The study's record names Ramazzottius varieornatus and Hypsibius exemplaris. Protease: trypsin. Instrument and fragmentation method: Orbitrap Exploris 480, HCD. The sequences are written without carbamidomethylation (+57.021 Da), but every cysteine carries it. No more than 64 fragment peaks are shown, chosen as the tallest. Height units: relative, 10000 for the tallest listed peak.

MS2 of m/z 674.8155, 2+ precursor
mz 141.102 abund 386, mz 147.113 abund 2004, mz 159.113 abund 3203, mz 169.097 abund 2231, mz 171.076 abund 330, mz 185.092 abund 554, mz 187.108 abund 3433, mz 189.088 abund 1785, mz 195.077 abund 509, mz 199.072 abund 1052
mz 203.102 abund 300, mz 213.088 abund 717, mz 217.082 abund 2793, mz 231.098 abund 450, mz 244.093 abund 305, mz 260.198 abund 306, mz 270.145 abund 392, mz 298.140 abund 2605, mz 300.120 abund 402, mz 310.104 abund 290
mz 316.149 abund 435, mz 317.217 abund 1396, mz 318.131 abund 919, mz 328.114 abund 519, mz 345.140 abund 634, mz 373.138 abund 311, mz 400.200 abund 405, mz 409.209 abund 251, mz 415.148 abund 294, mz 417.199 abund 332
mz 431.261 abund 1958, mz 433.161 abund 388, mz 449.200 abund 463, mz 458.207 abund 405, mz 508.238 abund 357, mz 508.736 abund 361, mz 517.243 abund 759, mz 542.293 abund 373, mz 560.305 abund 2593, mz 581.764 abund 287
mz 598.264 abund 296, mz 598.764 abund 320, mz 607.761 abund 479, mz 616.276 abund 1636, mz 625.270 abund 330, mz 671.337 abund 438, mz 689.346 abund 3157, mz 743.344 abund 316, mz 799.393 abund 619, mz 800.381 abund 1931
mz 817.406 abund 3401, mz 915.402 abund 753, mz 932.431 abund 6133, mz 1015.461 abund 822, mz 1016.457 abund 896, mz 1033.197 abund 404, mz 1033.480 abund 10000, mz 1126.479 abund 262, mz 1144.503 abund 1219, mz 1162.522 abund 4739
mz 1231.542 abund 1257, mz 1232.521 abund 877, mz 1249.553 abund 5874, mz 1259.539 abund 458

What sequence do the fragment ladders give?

Neutral precursor mass: 1347.616 Da, from m/z 674.8155 at charge 2+.

Here is the y series, read from the C-terminus and starting from water plus a proton (19.018):
y1 147.113: +128.095 = K
y2 260.198: +113.085 = L/I
y3 317.217: +57.019 = G
y4 431.261: +114.044 = N
y5 560.305: +129.044 = E
y6 689.346: +129.041 = E
y7 817.406: +128.060 = Q
y8 932.431: +115.025 = D
y9 1033.480: +101.049 = T
y10 1162.522: +129.042 = E
y11 1249.553: +87.031 = S
Last y ion to MH+: 99.07 = V

Take a proton (1.007) as the start and read the b series from the N-terminus:
b2 187.108: +186.101 = a gap, perhaps S + V
b3 316.149: +129.041 = E
b4 417.199: +101.050 = T

Peptide match VSETDQEENGIK; calc. mass 1347.615 Da. The masses do not tell L from I, so that choice is not read from the ladders.

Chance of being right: 99%
Peak identities:
  147.11 y1
  159.11 a2
  169.10 b2-H2O
  187.11 b2
  189.09 internal SE-CO
  199.07 internal SE-H2O
  203.10 internal ET-CO
  213.09 internal ET-H2O
  217.08 internal SE
  231.10 internal ET
  244.09 internal DQ
  260.20 y2
  298.14 b3-H2O
  300.12 internal SET-H2O
  316.15 b3
  317.22 y3
  318.13 internal SET
  345.14 internal TDQ
  373.14 internal DQE
  400.20 y7-H2O 2+
  409.21 y7 2+
  417.20 b4
  431.26 y4
  458.21 y8-NH3 2+
  508.24 y9-H2O 2+
  508.74 y9-H2O 2+ M+1
  517.24 y9 2+
  542.29 y5-H2O
  560.31 y5
  581.76 y10 2+
  616.28 y11-H2O 2+
  671.34 y6-H2O
  689.35 y6
  799.39 y7-H2O
  800.38 y7-NH3
  817.41 y7
  915.40 y8-NH3
  932.43 y8
  1015.46 y9-H2O
  1016.46 y9-NH3
  1033.48 y9
  1144.50 y10-H2O
  1162.52 y10
  1231.54 y11-H2O
  1232.52 y11-NH3
  1249.55 y11